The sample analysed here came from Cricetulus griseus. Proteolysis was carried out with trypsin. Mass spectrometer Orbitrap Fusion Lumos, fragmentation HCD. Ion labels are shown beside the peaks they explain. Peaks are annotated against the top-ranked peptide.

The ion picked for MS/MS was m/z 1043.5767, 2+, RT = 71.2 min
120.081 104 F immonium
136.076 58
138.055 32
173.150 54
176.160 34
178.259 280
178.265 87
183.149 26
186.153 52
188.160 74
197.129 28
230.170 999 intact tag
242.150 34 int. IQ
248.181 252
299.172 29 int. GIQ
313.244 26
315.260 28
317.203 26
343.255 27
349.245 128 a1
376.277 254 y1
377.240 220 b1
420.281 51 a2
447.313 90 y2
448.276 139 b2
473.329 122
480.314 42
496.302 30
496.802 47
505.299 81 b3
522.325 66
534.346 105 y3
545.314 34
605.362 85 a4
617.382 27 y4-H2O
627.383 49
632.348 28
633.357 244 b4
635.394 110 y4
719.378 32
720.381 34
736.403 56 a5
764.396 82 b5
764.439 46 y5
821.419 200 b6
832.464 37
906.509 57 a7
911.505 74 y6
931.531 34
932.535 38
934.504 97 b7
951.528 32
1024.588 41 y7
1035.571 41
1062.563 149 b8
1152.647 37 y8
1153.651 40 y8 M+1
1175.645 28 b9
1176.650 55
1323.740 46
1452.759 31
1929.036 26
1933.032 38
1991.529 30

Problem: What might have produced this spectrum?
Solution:
1. [TMT6plex]-FAGQMGIQLFETSAK[TMT6plex], probability 99%

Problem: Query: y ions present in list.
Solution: y1, y2, y3, y4, y5, y6, y7 and y8.

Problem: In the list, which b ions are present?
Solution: b1, b2, b3, b4, b5, b6, b7, b8 and b9.

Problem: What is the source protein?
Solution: Ras-related protein Rab-35 (Rab35, A0A9J7FVQ6), residues 313 to 327 (other genes whose proteins hold it: 3).